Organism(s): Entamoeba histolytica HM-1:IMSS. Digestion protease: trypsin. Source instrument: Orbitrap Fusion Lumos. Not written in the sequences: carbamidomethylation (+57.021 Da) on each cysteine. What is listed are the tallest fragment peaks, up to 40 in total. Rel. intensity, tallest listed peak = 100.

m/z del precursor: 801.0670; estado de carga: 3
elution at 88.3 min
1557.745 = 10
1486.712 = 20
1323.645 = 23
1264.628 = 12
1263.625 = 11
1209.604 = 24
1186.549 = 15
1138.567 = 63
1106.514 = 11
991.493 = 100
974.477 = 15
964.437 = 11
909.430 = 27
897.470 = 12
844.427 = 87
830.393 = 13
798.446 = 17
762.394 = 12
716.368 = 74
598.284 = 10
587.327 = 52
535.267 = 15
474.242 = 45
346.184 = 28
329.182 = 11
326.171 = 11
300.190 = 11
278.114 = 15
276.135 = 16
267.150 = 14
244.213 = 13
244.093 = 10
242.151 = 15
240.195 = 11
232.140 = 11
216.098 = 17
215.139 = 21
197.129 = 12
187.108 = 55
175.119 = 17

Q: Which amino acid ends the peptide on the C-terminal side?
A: Arginine, R.

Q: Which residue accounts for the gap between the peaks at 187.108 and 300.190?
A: Gap of 113.082 observed, consistent with residue mass 113.084 for leucine or isoleucine (L/I).

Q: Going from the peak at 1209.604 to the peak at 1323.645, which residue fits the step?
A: Observed 114.041, residue mass 114.043, matched to asparagine (N).

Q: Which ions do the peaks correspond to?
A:
175.119,y1
232.140,y2
346.184,y3
474.242,y4
587.327,y5
716.368,y6
991.493,y8
1138.567,y9
1209.604,y10
1323.645,y11
1486.712,y12
187.108,b2
300.190,b3
1263.625,b13
1557.745,b15
974.477,y8-NH3
897.470,b10-H2O
197.129,internal-IT-H2O
215.139,internal-IT
216.098,internal-TGG
242.151,internal-LQ
276.135,internal-FQ
278.114,internal-YN
329.182,internal-ITGG
1264.628,b13 13C

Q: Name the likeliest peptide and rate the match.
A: SVITGGIDTAYNAFFQELQNGR
Confidence: secure

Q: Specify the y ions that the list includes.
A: y1, y2, y3, y4, y5, y6, y8, y9, y10, y11 and y12.

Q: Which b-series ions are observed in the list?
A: b2, b3, b13 and b15.

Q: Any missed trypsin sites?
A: No missed sites.